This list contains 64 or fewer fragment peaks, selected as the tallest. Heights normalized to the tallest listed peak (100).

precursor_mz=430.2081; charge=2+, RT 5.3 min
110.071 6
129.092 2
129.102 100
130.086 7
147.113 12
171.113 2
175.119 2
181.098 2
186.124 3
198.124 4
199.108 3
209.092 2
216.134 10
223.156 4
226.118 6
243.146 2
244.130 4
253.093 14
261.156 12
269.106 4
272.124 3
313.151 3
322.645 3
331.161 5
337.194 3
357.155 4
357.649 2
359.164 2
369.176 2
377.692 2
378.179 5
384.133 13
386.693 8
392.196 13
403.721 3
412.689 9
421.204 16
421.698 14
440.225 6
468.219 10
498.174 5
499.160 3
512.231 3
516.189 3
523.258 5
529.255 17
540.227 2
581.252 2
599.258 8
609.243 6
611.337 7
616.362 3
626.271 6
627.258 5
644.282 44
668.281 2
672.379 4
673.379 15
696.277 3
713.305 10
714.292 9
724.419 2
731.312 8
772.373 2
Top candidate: SKDHMNK - 99%
Chemical formula: C34H58N12O12S | Calculated mass: 858.4018 Da | Error: -0.2 ppm | Bonds covered: 6 of 6 | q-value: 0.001 | From protein: Uncharacterized protein (Amuc_0883, B2UQI1) | Position in protein: 4-10 | Neutral mass: 858.402 Da | Order not fixed by the main ion series: none
What each peak is: y1 at 147.11 | y2 at 261.16 | y3 at 392.20 | y4 at 529.26 | y5 at 644.28 | y5++ at 322.65 | y6 at 772.37 | y6++ at 386.69 | b2 at 216.13 | b3 at 331.16 | b4 at 468.22 | b5 at 599.26 | b6 at 713.31 | b6++ at 357.16 | y1-H2O at 129.10 | y1-NH3 at 130.09 | y2-H2O at 243.15 | y2-NH3 at 244.13 | y4-NH3 at 512.23 | y5-H2O at 626.27 | y5-NH3 at 627.26 | y6-NH3++ at 378.18 | b2-H2O at 198.12 | b2-NH3 at 199.11 | b3-H2O at 313.15 | b5-H2O at 581.25 | b6-NH3 at 696.28 | a4 at 440.23 | p-H2O++ at 421.20 | p-NH3++ at 421.70 | DH internal at 253.09 | HM internal at 269.11 | DHM internal at 384.13 | DHMN internal at 498.17 | H immonium at 110.07

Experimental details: The analysed material came from Akkermansia muciniphila ATCC BAA-835. Digestion of the proteins employed trypsin. Instrument: Orbitrap Exploris 480 (fragmentation by HCD).